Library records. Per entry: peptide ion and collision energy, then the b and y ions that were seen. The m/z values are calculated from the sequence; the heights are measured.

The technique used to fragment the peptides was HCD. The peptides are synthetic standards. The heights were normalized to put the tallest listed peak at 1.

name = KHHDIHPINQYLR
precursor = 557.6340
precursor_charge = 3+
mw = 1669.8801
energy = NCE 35
mz INTENSITY ion
175.119 0.275 y1
266.161 0.128 b2
288.203 0.045 y2
384.699 0.165 b6^2+
403.220 0.071 b3
433.225 0.053 b7^2+
451.266 0.076 y3
452.256 0.378 y7^2+
489.767 0.024 b8^2+
518.247 0.112 b4
520.785 0.125 y8^2+
577.327 0.041 y9^2+
579.325 0.116 y4
610.818 0.030 b10^2+
631.331 0.084 b5
634.841 0.073 y10^2+
693.368 0.718 y5
703.370 0.446 y11^2+
768.390 0.153 b6
771.900 0.134 y12^2+
806.452 0.237 y6
903.505 1.000 y7
1040.564 0.126 y8
1153.648 0.072 y9
1268.675 0.055 y10

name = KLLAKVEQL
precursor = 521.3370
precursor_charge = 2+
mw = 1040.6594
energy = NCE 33
mz INTENSITY ion
132.102 0.102 y1
242.186 0.195 b2
260.160 0.146 y2
355.270 0.160 b3
389.203 0.046 y3
391.760 0.048 b7^2+
426.307 0.281 b4
455.790 0.052 b8^2+
488.271 0.052 y4
554.402 0.098 b5
616.366 0.259 y5
653.471 0.087 b6
687.404 0.494 y6
800.488 1.000 y7
910.572 0.071 b8
913.572 0.412 y8

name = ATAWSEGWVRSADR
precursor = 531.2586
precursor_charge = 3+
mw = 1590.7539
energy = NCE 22
mz INTENSITY ion
173.092 0.238 b2
175.119 0.021 y1
181.095 0.028 y3^2+
244.129 0.017 b3
302.662 0.006 y5^2+
352.196 0.009 y6^2+
430.208 0.040 b4
445.236 0.014 y7^2+
448.215 0.004 y4
473.746 0.076 y8^2+
517.241 0.008 b5
538.268 0.119 y9^2+
572.780 0.011 b10^2+
581.784 0.802 y10^2+
646.283 0.008 b6
651.815 0.003 b12^2+
674.823 0.764 y11^2+
709.328 0.015 b13^2+
710.342 1.000 y12^2+
760.866 0.042 y13^2+
889.384 0.001 b8
988.452 0.003 b9

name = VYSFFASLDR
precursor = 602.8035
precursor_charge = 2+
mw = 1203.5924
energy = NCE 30
mz INTENSITY ion
175.119 0.146 y1
263.139 0.472 b2
290.146 0.035 y2
350.171 0.176 b3
354.687 0.026 y6^2+
403.230 0.041 y3
428.222 0.017 y7^2+
471.738 0.004 y8^2+
490.262 0.200 y4
497.239 0.009 b4
553.269 0.014 y9^2+
561.299 0.400 y5
644.308 0.004 b5
708.367 0.487 y6
855.436 0.246 y7
942.468 1.000 y8
1105.531 0.122 y9

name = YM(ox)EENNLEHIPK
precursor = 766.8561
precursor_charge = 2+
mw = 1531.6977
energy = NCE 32
mz INTENSITY ion
147.113 0.292 y1
244.166 1.000 y2
311.106 0.173 b2
357.250 0.188 y3
440.149 0.076 b3
623.351 0.068 y5
685.324 0.077 y11^2+
1093.564 0.057 y9
1176.463 0.132 b9
1222.606 0.188 y10
1289.547 0.075 b10

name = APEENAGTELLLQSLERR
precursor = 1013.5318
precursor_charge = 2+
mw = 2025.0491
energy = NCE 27
mz INTENSITY ion
175.119 0.300 y1
331.220 0.553 y2
612.262 0.072 b6
707.904 0.078 y12^2+
743.423 0.093 y13^2+
800.444 0.753 y14^2+
864.966 0.967 y15^2+
899.374 0.169 b9
929.487 1.000 y16^2+
978.013 0.116 y17^2+
1125.542 0.061 b11
1127.690 0.180 y9
1366.685 0.083 b13
1695.844 0.283 b16
1851.945 0.254 b17

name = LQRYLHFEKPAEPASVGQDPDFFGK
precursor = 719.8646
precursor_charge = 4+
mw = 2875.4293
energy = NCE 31
mz INTENSITY ion
147.113 0.100 y1
204.134 0.170 y2
242.150 0.035 b2
351.203 0.175 y3
355.679 0.145 y6^2+
406.232 0.156 b6^2+
479.767 0.074 b7^2+
498.271 0.165 y4
537.288 0.167 b13^3+
544.288 0.092 b8^2+
560.967 0.153 b14^3+
589.977 0.256 b15^3+
608.335 0.114 b9^2+
613.298 0.076 y5
623.000 0.089 b16^3+
634.301 0.056 y12^2+
642.007 0.061 b17^3+
674.398 0.087 b5
682.828 0.129 y13^2+
710.351 1.000 y6
756.902 0.446 b12^2+
805.428 0.048 b13^2+
811.457 0.173 b6
825.378 0.313 y7
840.946 0.312 b14^2+
884.462 0.428 b15^2+
933.997 0.098 b16^2+
953.436 0.125 y8
958.526 0.104 b7
962.507 0.091 b17^2+
1010.458 0.633 y9
1087.568 0.116 b8
1109.526 0.092 y10
1196.558 0.153 y11

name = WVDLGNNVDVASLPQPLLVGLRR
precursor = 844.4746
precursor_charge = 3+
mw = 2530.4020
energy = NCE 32
mz INTENSITY ion
175.119 0.461 y1
286.155 0.228 b2
401.182 0.431 b3
462.311 0.096 y8^2+
574.867 0.306 y10^2+
674.925 0.090 y12^2+
710.443 0.250 y13^2+
759.978 0.523 y14^2+
817.491 0.565 y15^2+
867.025 0.224 y16^2+
898.442 0.100 b8
924.047 0.179 y17^2+
981.068 0.202 y18^2+
1009.579 0.769 y19^2+
1066.121 0.361 y20^2+
1123.634 1.000 y21^2+
1173.169 0.177 y22^2+

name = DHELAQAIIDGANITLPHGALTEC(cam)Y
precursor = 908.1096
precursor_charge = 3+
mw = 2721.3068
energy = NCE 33
mz INTENSITY ion
182.081 0.254 y1
253.093 0.325 b2
342.112 0.663 y2
347.661 0.055 b6^2+
382.136 0.454 b3
383.180 0.196 b7^2+
439.722 0.144 b8^2+
471.154 0.039 y3
495.220 0.301 b4
496.264 0.051 b9^2+
553.777 0.040 b10^2+
566.257 0.383 b5
572.202 0.031 y4
582.288 0.079 b11^2+
694.315 0.402 b6
731.370 0.098 b14^2+
765.353 1.000 b7
866.404 0.086 y16^2+
878.437 0.709 b8
950.404 0.087 y8
979.488 0.033 y18^2+
991.521 0.156 b9
1047.456 0.431 y9
1106.548 0.071 b10
1160.541 0.082 y10
1163.569 0.043 b11
1234.606 0.071 b12
1235.618 0.034 y23^2+
1261.588 0.207 y11
1348.649 0.042 b13
1374.672 0.037 y12

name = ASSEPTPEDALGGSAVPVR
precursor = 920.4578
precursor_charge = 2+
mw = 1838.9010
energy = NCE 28
mz INTENSITY ion
159.076 0.072 b2
175.119 0.086 y1
246.108 0.042 b3
274.187 0.009 y2
371.240 1.000 y3
375.151 0.263 b4
470.309 0.107 y4
472.204 0.027 b5
541.346 0.064 y5
573.251 0.202 b6
628.378 0.059 y6
634.336 0.654 y13^2+
684.859 0.052 y14^2+
685.399 0.141 y7
733.386 0.666 y15^2+
742.421 0.493 y8
797.907 0.043 y16^2+
799.347 0.027 b8
841.423 0.013 y17^2+
855.505 0.186 y9
914.374 0.017 b9
926.542 0.169 y10
985.411 0.024 b10
1041.569 0.141 y11
1098.495 0.032 b11
1155.516 0.014 b12
1170.611 0.040 y12
1267.664 0.881 y13
1368.712 0.105 y14
1465.765 0.437 y15
1469.675 0.051 b16

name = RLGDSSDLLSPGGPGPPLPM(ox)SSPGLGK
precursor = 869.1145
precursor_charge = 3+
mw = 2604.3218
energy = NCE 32
mz INTENSITY ion
147.113 0.067 y1
159.113 0.003 y3^2+
204.134 0.316 y2
270.192 0.017 b2
317.218 0.064 y3
327.214 0.018 b3
366.170 0.280 b7^2+
374.240 0.053 y4
396.700 0.009 y8^2+
422.712 0.042 b8^2+
442.241 0.280 b4
445.226 0.402 y9^2+
471.293 0.800 y5
479.254 0.024 b9^2+
522.770 0.074 b10^2+
529.273 0.026 b5
558.325 0.131 y6
571.296 0.013 b11^2+
598.821 1.000 y12^2+
616.305 0.037 b6
627.332 0.078 y13^2+
628.318 0.031 b13^2+
645.357 0.248 y7
675.858 0.488 y14^2+
704.369 0.142 y15^2+
705.355 0.074 b15^2+
731.332 0.593 b7
732.879 0.016 y16^2+
753.881 0.040 b16^2+
781.406 0.463 y17^2+
792.392 0.043 y8
802.407 0.033 b17^2+
824.922 0.083 y18^2+
844.416 0.432 b8
858.949 0.010 b18^2+
889.445 0.701 y9
907.476 0.007 b19^2+
957.500 0.537 b9
995.519 0.010 y21^2+
1002.529 0.058 y10
1044.532 0.904 b10
1099.582 0.232 y11
1116.552 0.007 b23^2+
1141.585 0.009 b11
1196.634 0.306 y12
1198.606 0.186 b12
1253.656 0.084 y13
1255.628 0.528 b13
1350.709 0.085 y14
1352.680 0.028 b14
1407.730 0.017 y15
1409.702 0.258 b15
1464.752 0.025 y16
1561.804 0.059 y17
1716.891 0.068 b18

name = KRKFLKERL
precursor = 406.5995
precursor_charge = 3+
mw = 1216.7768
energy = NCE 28
mz INTENSITY ion
273.174 0.087 y4^2+
280.687 0.109 b4^2+
285.203 0.064 b2
288.203 0.094 y2
329.716 0.114 y5^2+
337.229 0.411 b5^2+
413.298 0.091 b3
417.246 0.570 y3
465.798 0.062 b7^2+
545.341 1.000 y4
545.348 1.000 y8^2+
560.367 0.079 b4
658.425 0.225 y5
673.451 0.182 b5
805.493 0.057 y6